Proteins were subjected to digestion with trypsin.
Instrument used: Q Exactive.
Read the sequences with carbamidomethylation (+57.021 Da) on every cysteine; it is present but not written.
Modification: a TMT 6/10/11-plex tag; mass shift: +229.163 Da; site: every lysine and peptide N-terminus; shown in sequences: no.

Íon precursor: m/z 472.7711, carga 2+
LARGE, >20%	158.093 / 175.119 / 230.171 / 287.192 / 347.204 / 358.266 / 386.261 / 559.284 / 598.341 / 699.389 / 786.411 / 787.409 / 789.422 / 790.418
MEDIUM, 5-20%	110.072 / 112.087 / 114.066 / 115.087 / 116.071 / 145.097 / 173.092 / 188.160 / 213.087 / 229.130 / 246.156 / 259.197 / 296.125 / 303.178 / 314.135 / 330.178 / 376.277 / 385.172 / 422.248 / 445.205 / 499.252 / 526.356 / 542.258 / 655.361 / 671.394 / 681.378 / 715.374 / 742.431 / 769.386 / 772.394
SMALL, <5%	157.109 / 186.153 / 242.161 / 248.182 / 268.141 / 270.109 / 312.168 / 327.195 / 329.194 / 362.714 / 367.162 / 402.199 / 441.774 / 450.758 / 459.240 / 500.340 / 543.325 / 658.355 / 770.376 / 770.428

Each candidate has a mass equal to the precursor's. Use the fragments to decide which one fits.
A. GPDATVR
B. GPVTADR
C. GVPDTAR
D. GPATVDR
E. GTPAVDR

The answer is C.

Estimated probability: 0.99
Annotation: 175.119 is y1, 246.156 is y2, 347.204 is y3, 559.284 is y5, 658.355 is y6, 287.192 is b1, 386.261 is b2, 598.341 is b4, 699.389 is b5, 770.428 is b6, 157.109 is y1-H2O, 158.093 is y1-NH3, 229.130 is y2-NH3, 329.194 is y3-H2O, 330.178 is y3-NH3, 445.205 is y4-NH3, 542.258 is y5-NH3, 681.378 is b5-H2O, 259.197 is a1, 358.266 is a2, 671.394 is a5, 742.431 is a6, 145.097 is internal TA-CO, 173.092 is internal TA, 213.087 is internal PD, 296.125 is internal PDT-H2O, 314.135 is internal PDT, 385.172 is internal PDTA, 112.087 is immonium R-NH3, 230.171 is cleaved tag